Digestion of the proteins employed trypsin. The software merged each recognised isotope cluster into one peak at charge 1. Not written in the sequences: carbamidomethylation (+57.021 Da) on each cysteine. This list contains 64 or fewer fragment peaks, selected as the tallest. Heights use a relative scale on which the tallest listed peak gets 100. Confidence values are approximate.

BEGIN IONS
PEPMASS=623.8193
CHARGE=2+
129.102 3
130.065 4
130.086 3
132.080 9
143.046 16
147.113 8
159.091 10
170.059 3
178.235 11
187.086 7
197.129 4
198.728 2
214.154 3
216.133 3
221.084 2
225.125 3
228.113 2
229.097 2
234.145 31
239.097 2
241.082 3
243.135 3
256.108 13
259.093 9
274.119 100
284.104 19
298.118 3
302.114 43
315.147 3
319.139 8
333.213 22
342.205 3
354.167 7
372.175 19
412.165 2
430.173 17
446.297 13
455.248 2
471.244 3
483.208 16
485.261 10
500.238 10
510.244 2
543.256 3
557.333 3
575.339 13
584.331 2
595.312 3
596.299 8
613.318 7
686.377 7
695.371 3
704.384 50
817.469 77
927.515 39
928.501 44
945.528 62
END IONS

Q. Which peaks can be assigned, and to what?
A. 147.113: y1 +K, 234.145: y2 +S, 333.213: y3 +V, 446.297: y4 +I, 575.339: y5 +E, 704.384: y6 +E, 817.469: y7 +L, 945.528: y8 +Q, 302.114: b2 +N[+0.9840]W, 430.173: b3 +Q, 543.256: b4 +L, 129.102: y1-H2O, 130.086: y1-NH3, 216.133: y2-H2O, 557.333: y5-H2O, 686.377: y6-H2O, 927.515: y8-H2O, 928.501: y8-NH3, 284.104: b2-H2O, 412.165: b3-H2O, 274.119: a2, 225.125: internal LE-H2O, 241.082: internal EE-H2O, 243.135: internal LE, 259.093: internal EE, 315.147: internal WQ, 342.205: internal EIV, 354.167: internal LEE-H2O, 372.175: internal LEE, 471.244: internal EEIV, 485.261: internal LEEI, 500.238: internal QLEE, 159.091: immonium W

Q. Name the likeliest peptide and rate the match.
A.
1) N[+0.9840]WQLEEIVSK: almost certain, 99%

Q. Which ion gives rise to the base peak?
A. The ion a2 accounts for m/z 274.119: the first 2 residues (NW), charge 1+, minus CO.

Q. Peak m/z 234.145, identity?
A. What appears at m/z 234.145 is y2, namely the last 2 residues (SK), charge 1+.